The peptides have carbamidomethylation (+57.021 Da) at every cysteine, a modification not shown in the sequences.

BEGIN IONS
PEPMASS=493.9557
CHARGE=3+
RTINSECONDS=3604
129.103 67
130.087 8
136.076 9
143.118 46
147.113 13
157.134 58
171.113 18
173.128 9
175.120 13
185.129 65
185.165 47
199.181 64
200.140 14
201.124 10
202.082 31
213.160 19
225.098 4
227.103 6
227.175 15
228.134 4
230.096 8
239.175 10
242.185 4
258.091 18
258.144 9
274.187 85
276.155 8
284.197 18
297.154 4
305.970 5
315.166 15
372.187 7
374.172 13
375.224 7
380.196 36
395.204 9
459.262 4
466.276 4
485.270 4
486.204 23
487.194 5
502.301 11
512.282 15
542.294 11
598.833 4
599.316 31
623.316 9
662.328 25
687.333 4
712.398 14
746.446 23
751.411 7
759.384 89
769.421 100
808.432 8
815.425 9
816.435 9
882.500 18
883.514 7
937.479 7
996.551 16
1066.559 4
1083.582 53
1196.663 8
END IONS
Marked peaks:
147.113,y1 +K
276.155,y2 +E
375.224,y3 +V
512.282,y4 +H
599.316,y5 +S
712.398,y6 +L
769.421,y7 +G
882.500,y8 +I
996.551,y9 +N
1083.582,y10 +S
542.294,y10^2+
1196.663,y11 +I
598.833,y11^2+
185.129,b2 +IA
284.197,b3 +V
129.103,y1-H2O
130.087,y1-NH3
258.144,y2-H2O
751.411,y7-H2O
1066.559,y10-NH3
157.134,a2
297.154,internal ISN-H2O
315.166,internal ISN
372.187,internal SNIG
395.204,internal GLSH
Potential peptides: {"IAVISNIGLSHVEK": "99%"}
Modified residues: none | Molecular formula: C66H114N18O20 | Calculated monoisotopic mass: 1478.8457 Da | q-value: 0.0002 | Order taken from the database: I1-A2

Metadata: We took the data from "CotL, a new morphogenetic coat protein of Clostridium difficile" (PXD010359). The sample was prepared from Clostridioides difficile 630. The sample: strain: 630; material: spores; extract: total spore proteins, urea 8 M. Proteins were subjected to digestion with trypsin. Instrument: Q Exactive HF (fragmentation by HCD).